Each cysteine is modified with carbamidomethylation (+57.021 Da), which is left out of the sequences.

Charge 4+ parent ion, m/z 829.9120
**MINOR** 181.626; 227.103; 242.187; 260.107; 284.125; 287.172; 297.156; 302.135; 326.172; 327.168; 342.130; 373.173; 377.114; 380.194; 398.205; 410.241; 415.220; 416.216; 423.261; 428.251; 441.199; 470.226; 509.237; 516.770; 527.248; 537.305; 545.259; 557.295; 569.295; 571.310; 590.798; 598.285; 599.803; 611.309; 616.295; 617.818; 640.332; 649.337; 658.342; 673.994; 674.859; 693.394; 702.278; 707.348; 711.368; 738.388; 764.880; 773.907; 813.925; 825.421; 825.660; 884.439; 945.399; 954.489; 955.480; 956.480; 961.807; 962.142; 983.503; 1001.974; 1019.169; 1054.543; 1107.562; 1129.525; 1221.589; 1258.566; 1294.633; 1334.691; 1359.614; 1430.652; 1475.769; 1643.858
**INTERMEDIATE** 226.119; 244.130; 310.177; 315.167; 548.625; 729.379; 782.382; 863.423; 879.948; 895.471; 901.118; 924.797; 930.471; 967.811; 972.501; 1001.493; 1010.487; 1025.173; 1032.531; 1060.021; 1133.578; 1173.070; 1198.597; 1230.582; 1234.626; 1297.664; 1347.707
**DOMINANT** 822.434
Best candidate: GSVATEALKDPEVCTDPAQLTTHAMGVNIYK
Confidence in the match: confident
Modifications: only the fixed ones
Formula: C142H230N38O49S2
Share of listed intensity explained: 88%
Bonds covered: 24 of 30
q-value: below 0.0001
From protein: Large ribosomal subunit protein mL54 (Mrpl54, G3HSK8)
Location: 49-79
Fragment assignments: 822.434 -> y(15)^2+, 1010.487 -> y(18)^2+, 930.471 -> y(17)^2+, 226.119 -> b(3)-H2O, 1198.597 -> b(12), 1001.493 -> y(27)^3+, 879.948 -> y(16)^2+, 1173.070 -> y(21)^2+, 972.501 -> b(10), 244.130 -> b(3), 1234.626 -> y(11), 1060.021 -> y(19)^2+, 310.177 -> y(2), 1025.173 -> y(28)^3+, 1297.664 -> b(13), 895.471 -> y(8), 729.379 -> b(8), 924.797 -> y(25)^3+, 863.423 -> y(23)^3+, 315.167 -> b(4), 782.382 -> y(21)^3+, 1230.582 -> y(22)^2+, 1133.578 -> y(10), 1032.531 -> y(9), 967.811 -> y(26)^3+, 548.625 -> y(15)^3+, 901.118 -> y(24)^3+, 1347.707 -> y(12), 297.156 -> b(4)-H2O, 537.305 -> y(4), 527.248 -> b(6)-H2O, 711.368 -> b(8)-H2O, 377.114 -> int. CTD, 302.135 -> int. ATE, 693.394 -> y(6), 598.285 -> b(7)-H2O, 1643.858 -> y(15), 398.205 -> b(5)-H2O, 1001.974 -> y(18)-NH3^2+, 673.994 -> y(18)^3+, 428.251 -> int. ALKD, 702.278 -> int. PEVCTD, 956.480 -> b(10)-NH3 iso1, 773.907 -> y(14)^2+, 825.660 -> precursor-NH3^4+, 227.103 -> int. PE, 955.480 -> b(10)-NH3, 616.295 -> b(7), 738.388 -> y(13)^2+, 342.130 -> int. DPE, 516.770 -> y(9)^2+, 813.925 -> y(15)-NH3^2+, 373.173 -> int. ATEA, 640.332 -> b(13)-H2O^2+, 617.818 -> y(11)^2+, 1294.633 -> y(23)^2+, 416.216 -> b(5), 260.107 -> int. VC, 470.226 -> int. KDPE, 410.241 -> int. PAQL, 326.172 -> int. PEV, 954.489 -> b(10)-H2O, 287.172 -> a(4), 590.798 -> b(12)-H2O^2+, 1475.769 -> y(13), 415.220 -> int. TEAL, 545.259 -> b(6), 441.199 -> int. DPEV, 423.261 -> y(3), 284.125 -> int. DPA, 599.803 -> b(12)^2+, 649.337 -> b(13)^2+, 242.187 -> int. LK

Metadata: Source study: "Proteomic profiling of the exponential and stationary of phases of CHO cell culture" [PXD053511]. Sample origin: Cricetulus griseus. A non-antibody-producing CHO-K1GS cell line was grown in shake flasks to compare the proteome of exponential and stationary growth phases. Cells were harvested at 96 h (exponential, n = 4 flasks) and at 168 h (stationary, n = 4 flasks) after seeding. Experimental condition: strain: CHO-K1GS (non-antibody producing); material: cell pellet; medium: CD FortiCHO with 4 mM L-glutamine; treatment: cycloheximide before harvest; dose: 100 µg/ml for 5 min; time: 96 h (exponential phase). Digestion protease: trypsin. The measurements used Orbitrap Eclipse as the mass spectrometer and HCD for fragmentation.